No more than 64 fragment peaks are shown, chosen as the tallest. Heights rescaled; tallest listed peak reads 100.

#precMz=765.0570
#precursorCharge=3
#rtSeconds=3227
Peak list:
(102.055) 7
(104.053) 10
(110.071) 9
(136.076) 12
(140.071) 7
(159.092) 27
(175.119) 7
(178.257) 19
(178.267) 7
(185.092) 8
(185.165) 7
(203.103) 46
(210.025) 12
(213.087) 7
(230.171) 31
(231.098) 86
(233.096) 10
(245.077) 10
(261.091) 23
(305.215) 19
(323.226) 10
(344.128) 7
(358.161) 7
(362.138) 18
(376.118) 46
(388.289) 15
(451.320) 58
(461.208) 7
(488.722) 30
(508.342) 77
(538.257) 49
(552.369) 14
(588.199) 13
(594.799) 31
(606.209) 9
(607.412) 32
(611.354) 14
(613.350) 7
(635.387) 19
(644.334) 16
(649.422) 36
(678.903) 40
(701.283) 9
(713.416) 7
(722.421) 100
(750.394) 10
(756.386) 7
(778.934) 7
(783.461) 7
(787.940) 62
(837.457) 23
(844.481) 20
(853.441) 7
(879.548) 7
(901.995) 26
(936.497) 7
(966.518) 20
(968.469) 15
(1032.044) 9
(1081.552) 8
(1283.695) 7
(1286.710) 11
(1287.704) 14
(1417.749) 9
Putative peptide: TEMEDLMSSK[TMTpro]DDVGK[TMTpro], probability 0.99
Modified residues: a TMTpro tag on K10 and a TMTpro tag on K15; Matched intensity: 64%; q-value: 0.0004; Source protein: Myosin-9 (Myh9, Q8VDD5); Position in protein: 1504-1518; Taxon: Mus musculus; Measured neutral mass: 2292.149 Da; Residues the ladder does not order: T1-E2
Fragment ions: 102.055 = E immonium; 104.053 = M immonium; 203.103 = a(2); 213.087 = b(2)-H2O; 231.098 = b(2); 233.096 = EM-CO internal; 245.077 = ED internal; 261.091 = EM internal; 305.215 = whole tag; 344.128 = b(3)-H2O; 358.161 = EDL internal; 362.138 = b(3); 376.118 = MED internal; 451.320 = y(1); 508.342 = y(2); 588.199 = b(5)-H2O; 606.209 = b(5); 607.412 = y(3); 635.387 = y(6)++; 678.903 = y(7)++; 701.283 = b(6)-H2O; 713.416 = y(8)-H2O++; 722.421 = y(8)++; 750.394 = SK[TMTpro]DD internal; 778.934 = y(9)-H2O++; 787.940 = y(9)++; 837.457 = y(5); 844.481 = y(10)++; 901.995 = y(11)++; 966.518 = y(12)++; 1032.044 = y(13)++

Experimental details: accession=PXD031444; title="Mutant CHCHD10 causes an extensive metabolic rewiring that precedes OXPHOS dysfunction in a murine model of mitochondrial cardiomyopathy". The material is from Mus musculus. Digestion: trypsin. Data were collected with HCD fragmentation on Orbitrap Fusion Lumos.